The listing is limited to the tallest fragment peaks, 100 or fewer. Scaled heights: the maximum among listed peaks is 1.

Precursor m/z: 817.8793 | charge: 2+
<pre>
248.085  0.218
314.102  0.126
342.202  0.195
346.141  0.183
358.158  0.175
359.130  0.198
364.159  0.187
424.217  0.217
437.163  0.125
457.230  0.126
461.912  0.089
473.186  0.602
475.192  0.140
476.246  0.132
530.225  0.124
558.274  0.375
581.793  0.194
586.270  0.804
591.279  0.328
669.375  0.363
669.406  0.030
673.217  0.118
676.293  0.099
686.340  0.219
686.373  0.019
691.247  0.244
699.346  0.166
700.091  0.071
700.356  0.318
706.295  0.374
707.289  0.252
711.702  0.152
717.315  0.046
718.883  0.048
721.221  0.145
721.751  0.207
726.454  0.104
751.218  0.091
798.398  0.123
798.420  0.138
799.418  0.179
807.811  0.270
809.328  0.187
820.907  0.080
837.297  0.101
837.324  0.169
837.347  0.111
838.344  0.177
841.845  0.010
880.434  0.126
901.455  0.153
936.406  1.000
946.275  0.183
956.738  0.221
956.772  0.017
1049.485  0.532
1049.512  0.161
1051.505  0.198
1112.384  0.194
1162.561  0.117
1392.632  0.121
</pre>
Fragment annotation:
936.406 y8
586.270 b5
473.186 b4
1049.485 y9
558.274 a5
706.295 y6
591.279 y5
342.202 internal-DIL
581.793 y10^2
346.141 internal-VMD
358.158 b3
699.346 b6
798.420 b7
476.246 y4
457.230 internal-DDIL
1392.632 y12
1162.561 y10
837.347 y7
Putative IDs:
1) LEDDILVMDDQNSK (prob. 0.99)
Mods: none; Elemental formula: C67H111N17O28S; Error: -4.0 ppm; Share of listed intensity explained: 47%; Source protein: Myosin-11 (Myh11, O08638); Precursor neutral mass: 1633.744 Da

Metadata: Source species: Mus musculus. The study asks which proteins interact with or lie close to the radial spoke 3 protein CFAP91 in mouse testis and sperm. Testis lysates from wild-type mice and from Cfap91 knockout mice rescued with a CFAP91-BioID2-3xFLAG transgene were immunoprecipitated with anti-FLAG. Sperm from the same genotypes were biotin-labelled and streptavidin pull-downs were analysed by LC-MS/MS. Experimental condition: method: nanoLC-MS/MS, timsTOF Pro. Digestion protease: trypsin.